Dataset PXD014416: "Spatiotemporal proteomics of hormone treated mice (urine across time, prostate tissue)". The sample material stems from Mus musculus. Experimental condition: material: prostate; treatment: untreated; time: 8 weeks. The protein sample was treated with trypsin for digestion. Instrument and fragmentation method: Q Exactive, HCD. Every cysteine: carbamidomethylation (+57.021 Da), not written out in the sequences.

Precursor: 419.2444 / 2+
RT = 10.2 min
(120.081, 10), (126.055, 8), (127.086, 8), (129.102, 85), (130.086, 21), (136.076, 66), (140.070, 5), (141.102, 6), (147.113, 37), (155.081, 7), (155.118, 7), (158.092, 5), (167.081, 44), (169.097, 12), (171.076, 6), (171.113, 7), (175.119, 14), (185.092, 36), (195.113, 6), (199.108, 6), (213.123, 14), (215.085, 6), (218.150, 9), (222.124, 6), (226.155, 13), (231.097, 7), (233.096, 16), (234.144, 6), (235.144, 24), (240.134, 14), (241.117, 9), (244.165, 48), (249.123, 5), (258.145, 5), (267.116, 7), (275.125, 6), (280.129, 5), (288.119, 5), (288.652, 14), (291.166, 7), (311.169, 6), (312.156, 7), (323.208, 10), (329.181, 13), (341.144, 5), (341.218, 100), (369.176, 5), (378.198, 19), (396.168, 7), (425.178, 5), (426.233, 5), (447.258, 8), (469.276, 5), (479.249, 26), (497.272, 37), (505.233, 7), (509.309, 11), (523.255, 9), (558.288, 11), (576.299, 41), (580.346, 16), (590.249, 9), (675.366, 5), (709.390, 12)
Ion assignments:
129.102,y1-H2O
130.086,y1-NH3
147.113,y1
226.155,y2-H2O
240.134,b2-H2O
241.117,b2-NH3
244.165,y2
258.145,b2
311.169,b3-H2O
312.156,b3-NH3
323.208,y3-H2O
329.181,b3
341.218,y3
369.176,int(EAPA)
426.233,b4
469.276,a5
497.272,b5
509.309,y5
580.346,y6
709.390,y7
Candidates:
1. KEAPAPPK	confident, 99%
Elemental formula: C38H64N10O11
Calculated monoisotopic mass: 836.4756 Da
Bond coverage: 7 of 7
From protein: Large ribosomal subunit protein uL23 (Rpl23a, P62751)
Location: 7-14
Protein's organism: Mus musculus
Precursor neutral mass: 836.474 Da
Order not shown by the fragments: none